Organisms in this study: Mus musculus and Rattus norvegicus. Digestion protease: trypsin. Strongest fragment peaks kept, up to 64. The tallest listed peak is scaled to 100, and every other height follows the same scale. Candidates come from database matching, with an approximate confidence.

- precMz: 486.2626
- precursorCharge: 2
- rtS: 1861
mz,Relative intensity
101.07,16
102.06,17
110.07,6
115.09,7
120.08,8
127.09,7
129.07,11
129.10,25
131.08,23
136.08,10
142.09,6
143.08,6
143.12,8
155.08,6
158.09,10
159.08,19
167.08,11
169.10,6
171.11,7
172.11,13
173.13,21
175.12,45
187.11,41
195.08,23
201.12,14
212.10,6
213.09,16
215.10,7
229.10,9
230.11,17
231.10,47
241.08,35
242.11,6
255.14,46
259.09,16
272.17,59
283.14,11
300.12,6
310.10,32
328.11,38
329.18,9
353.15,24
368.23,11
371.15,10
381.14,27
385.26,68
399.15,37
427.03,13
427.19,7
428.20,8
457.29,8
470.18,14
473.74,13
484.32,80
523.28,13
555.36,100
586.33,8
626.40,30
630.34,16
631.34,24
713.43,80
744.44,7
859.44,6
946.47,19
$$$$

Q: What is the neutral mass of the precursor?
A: 970.511 Da, from (m/z − 1.00728) × 2.

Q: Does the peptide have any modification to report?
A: No, there is none to report.

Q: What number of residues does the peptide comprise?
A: 9 amino acid residues.

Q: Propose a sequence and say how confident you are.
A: EESAAVLPR
Reliability: 0.99

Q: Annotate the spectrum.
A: 175.12 (y_1), 272.17 (y_2), 385.26 (y_3), 484.32 (y_4), 555.36 (y_5), 626.40 (y_6), 713.43 (y_7), 259.09 (b_2), 158.09 (y_1-NH3), 255.14 (y_2-NH3), 368.23 (y_3-NH3), 241.08 (b_2-H2O), 328.11 (b_3-H2O), 399.15 (b_4-H2O), 470.18 (b_5-H2O), 102.06 (a_1), 231.10 (a_2), 115.09 (AA-CO internal), 131.08 (SA-CO internal), 143.08 (AA internal), 143.12 (AV-CO internal), 159.08 (SA internal), 171.11 (AV internal), 212.10 (SAA-H2O internal), 230.11 (SAA internal), 329.18 (SAAV internal)

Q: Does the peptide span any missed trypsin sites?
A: No missed cleavages.

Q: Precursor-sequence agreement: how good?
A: By calculation the m/z is 486.2615, which means an error of +2.4 ppm.